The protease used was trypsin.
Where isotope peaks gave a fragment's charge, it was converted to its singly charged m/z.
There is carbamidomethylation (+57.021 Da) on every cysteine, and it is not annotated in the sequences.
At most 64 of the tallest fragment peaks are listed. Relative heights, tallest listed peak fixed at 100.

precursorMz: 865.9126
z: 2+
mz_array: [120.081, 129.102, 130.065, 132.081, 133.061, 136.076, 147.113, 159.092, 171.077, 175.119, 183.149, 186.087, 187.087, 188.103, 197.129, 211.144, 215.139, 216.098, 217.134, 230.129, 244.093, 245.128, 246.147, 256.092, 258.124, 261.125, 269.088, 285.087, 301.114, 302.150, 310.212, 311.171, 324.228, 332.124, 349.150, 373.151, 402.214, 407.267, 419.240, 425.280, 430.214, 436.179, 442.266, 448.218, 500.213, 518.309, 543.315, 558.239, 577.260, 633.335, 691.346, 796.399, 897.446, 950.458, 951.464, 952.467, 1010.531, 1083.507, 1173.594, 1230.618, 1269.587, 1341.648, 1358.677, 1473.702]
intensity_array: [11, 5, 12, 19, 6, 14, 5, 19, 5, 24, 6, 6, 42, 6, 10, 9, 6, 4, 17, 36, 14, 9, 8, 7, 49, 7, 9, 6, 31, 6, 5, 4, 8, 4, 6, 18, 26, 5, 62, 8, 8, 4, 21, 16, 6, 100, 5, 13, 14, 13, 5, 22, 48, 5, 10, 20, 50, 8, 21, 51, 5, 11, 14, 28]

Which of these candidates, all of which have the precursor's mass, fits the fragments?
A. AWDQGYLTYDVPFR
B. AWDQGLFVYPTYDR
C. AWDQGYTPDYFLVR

Answer: A
Matched b and y ion counts: 13 for A, 8 for B and 9 for C.

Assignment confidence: 0.99
Peak assignments: F immonium (120.081); Y immonium (136.076); W immonium (159.092); y1 (175.119); QG internal (186.087); VP internal (197.129); LT internal (215.139); DQ-CO internal (216.098); PF-CO internal (217.134); a2 (230.129); DQ internal (244.093); PF internal (245.128); b2 (258.124); DQG internal (301.114); QGY internal (349.150); b3 (373.151); y3-NH3 (402.214); y3 (419.240); y4 (518.309); y5 (633.335); y6 (796.399); y7 (897.446); y8 (1010.531); y9 (1173.594); y10 (1230.618); y11-NH3 (1341.648); y11 (1358.677); y12 (1473.702)